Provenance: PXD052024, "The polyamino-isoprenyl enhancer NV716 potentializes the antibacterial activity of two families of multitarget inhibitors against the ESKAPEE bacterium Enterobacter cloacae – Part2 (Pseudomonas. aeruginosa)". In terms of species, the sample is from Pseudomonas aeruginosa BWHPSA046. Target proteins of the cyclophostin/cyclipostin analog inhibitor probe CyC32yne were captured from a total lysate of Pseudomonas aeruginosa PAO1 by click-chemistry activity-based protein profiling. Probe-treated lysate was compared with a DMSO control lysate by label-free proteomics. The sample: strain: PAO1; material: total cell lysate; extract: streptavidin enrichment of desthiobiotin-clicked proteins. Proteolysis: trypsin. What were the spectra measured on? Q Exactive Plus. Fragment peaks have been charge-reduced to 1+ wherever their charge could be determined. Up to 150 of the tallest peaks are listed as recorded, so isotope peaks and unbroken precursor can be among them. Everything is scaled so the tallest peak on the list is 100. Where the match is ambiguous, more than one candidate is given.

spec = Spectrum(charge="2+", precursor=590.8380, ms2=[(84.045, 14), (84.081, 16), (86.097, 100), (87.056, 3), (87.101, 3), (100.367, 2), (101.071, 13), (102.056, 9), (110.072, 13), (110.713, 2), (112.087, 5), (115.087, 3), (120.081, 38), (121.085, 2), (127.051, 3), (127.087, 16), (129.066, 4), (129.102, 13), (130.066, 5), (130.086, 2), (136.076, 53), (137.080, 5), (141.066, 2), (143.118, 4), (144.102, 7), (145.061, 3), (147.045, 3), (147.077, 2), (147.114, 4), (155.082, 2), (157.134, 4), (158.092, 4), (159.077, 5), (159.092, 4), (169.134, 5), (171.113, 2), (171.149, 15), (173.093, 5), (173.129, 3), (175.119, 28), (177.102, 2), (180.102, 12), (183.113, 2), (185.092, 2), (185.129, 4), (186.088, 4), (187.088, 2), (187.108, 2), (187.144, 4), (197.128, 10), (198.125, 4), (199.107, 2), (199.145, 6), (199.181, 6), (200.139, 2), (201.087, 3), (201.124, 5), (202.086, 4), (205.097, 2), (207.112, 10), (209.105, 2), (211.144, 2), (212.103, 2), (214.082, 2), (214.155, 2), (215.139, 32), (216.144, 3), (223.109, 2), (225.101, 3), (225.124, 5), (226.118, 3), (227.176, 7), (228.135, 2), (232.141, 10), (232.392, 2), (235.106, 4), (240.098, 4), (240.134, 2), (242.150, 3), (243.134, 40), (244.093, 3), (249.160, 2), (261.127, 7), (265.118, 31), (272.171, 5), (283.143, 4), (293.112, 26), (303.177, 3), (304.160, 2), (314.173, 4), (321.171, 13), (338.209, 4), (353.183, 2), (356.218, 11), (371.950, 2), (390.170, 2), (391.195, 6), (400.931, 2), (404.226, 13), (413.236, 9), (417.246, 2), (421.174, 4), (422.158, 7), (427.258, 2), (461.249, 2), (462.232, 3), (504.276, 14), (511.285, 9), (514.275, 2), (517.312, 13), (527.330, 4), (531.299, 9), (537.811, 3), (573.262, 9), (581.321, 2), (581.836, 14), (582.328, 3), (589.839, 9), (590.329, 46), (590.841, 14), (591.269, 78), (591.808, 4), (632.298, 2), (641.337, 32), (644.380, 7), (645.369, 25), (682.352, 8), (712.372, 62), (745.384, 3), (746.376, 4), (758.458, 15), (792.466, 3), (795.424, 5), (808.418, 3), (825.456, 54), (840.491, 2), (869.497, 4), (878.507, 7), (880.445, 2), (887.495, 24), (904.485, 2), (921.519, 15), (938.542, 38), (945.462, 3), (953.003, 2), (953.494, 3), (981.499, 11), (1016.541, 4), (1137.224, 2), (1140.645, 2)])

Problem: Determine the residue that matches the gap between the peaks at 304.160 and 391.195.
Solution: The gap equals 87.035 and corresponds to serine (S), which has a residue mass of 87.032.

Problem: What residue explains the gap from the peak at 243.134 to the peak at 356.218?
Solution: The step is 113.084; leucine or isoleucine (L/I) has residue mass 113.084 and matches it.

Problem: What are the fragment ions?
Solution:
86.10,imm L/I
712.37,y6
825.46,y7
243.13,b2
938.54,y8
215.14,a2
641.34,y5
175.12,y1
921.52,y8-NH3
504.28,y4
581.84,prec-H2O(2+)
590.84,prec(2+)
84.05,imm E-H2O
321.17,y5(2+)
404.23,y7-H2O(2+)
110.07,imm H
517.31,y9-H2O(2+)
356.22,b3
102.06,a1
413.24,y7(2+)
227.18,int. LI
199.18,int. LI-CO
391.20,y3
225.12,b2-H2O
112.09,imm R-NH3
201.12,int. LS
158.09,y1-NH3
157.13,int. LA-CO
338.21,b3-H2O
185.13,int. LA
582.33,prec-NH3(2+)
173.13,int. LS-CO
87.10,imm L/I isotope
216.14,a2 isotope
183.11,int. LS-H2O
304.16,y2
209.11,int. AH

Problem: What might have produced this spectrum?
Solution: ELILAHLSER
Assignment confidence: 99%

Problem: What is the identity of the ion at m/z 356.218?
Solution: m/z 356.218 is identified as b3, representing the first 3 residues (ELI), charge 1+.

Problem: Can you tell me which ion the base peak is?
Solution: What appears at m/z 86.097 is imm L/I, namely the immonium ion of leucine or isoleucine.